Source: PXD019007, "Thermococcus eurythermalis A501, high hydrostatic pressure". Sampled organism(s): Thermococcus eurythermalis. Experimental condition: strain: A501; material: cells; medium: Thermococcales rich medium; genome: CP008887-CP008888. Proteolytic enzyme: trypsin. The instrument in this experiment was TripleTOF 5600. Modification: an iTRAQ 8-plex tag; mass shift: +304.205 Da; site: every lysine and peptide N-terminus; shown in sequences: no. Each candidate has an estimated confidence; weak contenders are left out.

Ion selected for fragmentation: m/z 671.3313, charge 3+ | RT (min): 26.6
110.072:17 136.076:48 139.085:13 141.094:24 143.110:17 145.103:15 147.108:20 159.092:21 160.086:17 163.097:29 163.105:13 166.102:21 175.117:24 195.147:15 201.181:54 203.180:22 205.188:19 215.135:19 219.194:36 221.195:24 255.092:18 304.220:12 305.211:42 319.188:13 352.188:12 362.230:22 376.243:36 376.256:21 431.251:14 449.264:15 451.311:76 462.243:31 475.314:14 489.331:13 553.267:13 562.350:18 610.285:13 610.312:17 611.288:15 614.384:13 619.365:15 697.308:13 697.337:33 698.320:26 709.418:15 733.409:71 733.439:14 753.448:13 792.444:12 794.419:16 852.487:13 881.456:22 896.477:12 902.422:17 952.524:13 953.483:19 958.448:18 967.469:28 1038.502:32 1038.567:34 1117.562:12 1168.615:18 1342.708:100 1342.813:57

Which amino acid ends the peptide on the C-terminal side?
Arginine, written R.

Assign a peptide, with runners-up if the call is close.
GSLGGGFSSGGFSGGSFSR, probability 99%

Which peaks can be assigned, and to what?
733.409 (b6), 305.211 (whole tag), 697.337 (y7), 175.117 (y1), 362.230 (b1), 562.350 (b3), 958.448 (y10), 449.264 (b2), 619.365 (b4), 431.251 (b2-H2O), 553.267 (y5), 610.285 (y6), 697.308 (y15++)